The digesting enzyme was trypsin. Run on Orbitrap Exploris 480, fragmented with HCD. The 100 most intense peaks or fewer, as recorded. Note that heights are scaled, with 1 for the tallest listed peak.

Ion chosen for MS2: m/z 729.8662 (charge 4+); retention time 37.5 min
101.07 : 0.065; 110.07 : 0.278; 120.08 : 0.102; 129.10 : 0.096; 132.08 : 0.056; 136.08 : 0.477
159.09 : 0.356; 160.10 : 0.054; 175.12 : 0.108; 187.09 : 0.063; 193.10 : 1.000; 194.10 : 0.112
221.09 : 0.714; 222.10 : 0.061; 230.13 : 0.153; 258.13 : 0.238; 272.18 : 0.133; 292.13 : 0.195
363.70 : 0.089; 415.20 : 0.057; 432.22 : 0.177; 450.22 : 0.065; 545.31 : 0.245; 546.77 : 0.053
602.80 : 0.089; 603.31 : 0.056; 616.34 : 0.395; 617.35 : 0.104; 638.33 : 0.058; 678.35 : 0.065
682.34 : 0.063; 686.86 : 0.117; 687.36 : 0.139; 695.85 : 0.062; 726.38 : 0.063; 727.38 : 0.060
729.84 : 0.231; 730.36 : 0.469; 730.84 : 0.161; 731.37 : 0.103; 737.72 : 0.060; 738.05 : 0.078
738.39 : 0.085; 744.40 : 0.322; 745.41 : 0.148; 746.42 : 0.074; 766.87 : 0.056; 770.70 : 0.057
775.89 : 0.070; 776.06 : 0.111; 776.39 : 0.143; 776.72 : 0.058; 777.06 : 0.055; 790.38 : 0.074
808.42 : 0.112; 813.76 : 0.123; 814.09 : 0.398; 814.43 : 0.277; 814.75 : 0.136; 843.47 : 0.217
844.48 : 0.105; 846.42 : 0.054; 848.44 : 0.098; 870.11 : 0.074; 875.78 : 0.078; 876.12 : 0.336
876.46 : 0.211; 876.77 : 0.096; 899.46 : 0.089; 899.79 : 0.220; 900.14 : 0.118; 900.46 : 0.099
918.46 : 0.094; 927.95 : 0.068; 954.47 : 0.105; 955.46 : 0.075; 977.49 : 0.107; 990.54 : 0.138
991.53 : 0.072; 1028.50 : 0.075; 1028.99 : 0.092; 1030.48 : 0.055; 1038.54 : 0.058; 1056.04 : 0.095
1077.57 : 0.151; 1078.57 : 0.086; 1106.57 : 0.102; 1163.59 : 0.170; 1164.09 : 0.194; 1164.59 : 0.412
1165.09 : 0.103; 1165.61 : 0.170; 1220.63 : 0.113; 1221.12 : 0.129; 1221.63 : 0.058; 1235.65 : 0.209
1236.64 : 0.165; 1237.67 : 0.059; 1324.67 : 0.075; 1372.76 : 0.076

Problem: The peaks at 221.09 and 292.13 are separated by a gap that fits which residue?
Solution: It works out to 71.04, which fits alanine (A) (residue mass 71.04).

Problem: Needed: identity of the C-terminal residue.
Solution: Arginine, i.e. R.

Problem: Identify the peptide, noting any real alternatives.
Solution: GYAWLDTGTHESLLHASSFVQAIQER
Match probability: 0.99

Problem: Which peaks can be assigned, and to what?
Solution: imm(Q) (101.07), imm(H) (110.07), imm(F) (120.08), imm(Y) (136.08), imm(W) (159.09), imm(W) iso1 (160.10), y(1) (175.12), a(2) (193.10), a(2) iso1 (194.10), b(2) (221.09), b(2) iso1 (222.10), internal-AW-CO (230.13), internal-AW (258.13), b(3) (292.13), y(6)-H2O²⁺ (363.70), y(3)-NH3 (415.20), y(3) (432.22), y(4) (545.31), y(5) (616.34), y(5) iso1 (617.35), y(12)-NH3²⁺ (678.35), y(12)²⁺ (686.86), y(12)²⁺ iso1 (687.36), y(20)³⁺ (737.72), y(20)³⁺ iso1 (738.05), y(20)³⁺ iso2 (738.39), y(6) (744.40), y(6) iso1 (745.41), y(21)³⁺ (776.06), y(21)³⁺ iso1 (776.39), y(22)³⁺ (813.76), y(7) (843.47), y(7) iso1 (844.48), y(23)³⁺ (875.78), y(24)³⁺ (899.46), y(24)³⁺ iso1 (899.79), y(24)³⁺ iso2 (900.14), y(24)³⁺ iso3 (900.46), y(8) (990.54), y(9) (1077.57), y(9) iso1 (1078.57), y(21)²⁺ (1163.59), y(21)²⁺ iso1 (1164.09), y(10) (1164.59), y(11) (1235.65)

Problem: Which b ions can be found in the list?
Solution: b2 and b3.

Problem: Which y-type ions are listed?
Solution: y1, y3, y4, y5, y6, y7, y8, y9, y10, y11, y12, y20, y21, y22, y23 and y24.